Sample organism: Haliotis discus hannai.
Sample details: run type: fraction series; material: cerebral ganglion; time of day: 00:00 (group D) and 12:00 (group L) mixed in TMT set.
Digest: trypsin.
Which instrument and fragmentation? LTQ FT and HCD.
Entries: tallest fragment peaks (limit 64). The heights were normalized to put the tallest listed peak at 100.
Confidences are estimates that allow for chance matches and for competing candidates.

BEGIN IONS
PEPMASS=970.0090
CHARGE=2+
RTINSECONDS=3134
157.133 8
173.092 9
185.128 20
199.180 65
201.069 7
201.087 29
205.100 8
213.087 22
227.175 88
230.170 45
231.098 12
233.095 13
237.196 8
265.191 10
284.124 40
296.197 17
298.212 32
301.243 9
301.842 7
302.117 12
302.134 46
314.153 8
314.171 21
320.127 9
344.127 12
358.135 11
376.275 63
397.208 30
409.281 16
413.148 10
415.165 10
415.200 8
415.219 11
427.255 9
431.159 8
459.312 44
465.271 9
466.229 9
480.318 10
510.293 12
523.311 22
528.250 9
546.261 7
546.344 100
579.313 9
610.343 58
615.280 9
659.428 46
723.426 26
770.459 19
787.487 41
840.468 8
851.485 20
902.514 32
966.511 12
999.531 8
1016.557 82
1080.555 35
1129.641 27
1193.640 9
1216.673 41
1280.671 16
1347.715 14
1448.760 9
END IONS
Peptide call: ILAETMSINDQLSM[+15.9949]K[+229.1629] 99%
Chemical formula: C79[13C]4H144N19[15N]O28S2 | Precursor error: +1.5 ppm | Share of listed intensity explained: 74% | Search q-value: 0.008 | Order taken from the database: T5-M6
Fragment annotation:
m/z 199.180: a2
m/z 227.175: b2
m/z 230.170: cleaved tag
m/z 284.124: internal AET-H2O
m/z 298.212: b3
m/z 302.117: internal TMS-H2O
m/z 302.134: internal AET
m/z 314.171: internal LAE
m/z 320.127: internal TMS
m/z 358.135: internal NDQ
m/z 376.275: y1
m/z 415.219: internal LAET
m/z 427.255: b4
m/z 459.312: y2-CH4SO
m/z 510.293: b5-H2O
m/z 523.311: y2
m/z 546.344: y3-CH4SO
m/z 610.343: y3
m/z 659.428: y4-CH4SO
m/z 723.426: y4
m/z 787.487: y5-CH4SO
m/z 851.485: y5
m/z 902.514: y6-CH4SO
m/z 966.511: y6
m/z 1016.557: y7-CH4SO
m/z 1080.555: y7
m/z 1129.641: y8-CH4SO
m/z 1193.640: y8
m/z 1216.673: y9-CH4SO
m/z 1280.671: y9
m/z 1347.715: y10-CH4SO
m/z 1448.760: y11-CH4SO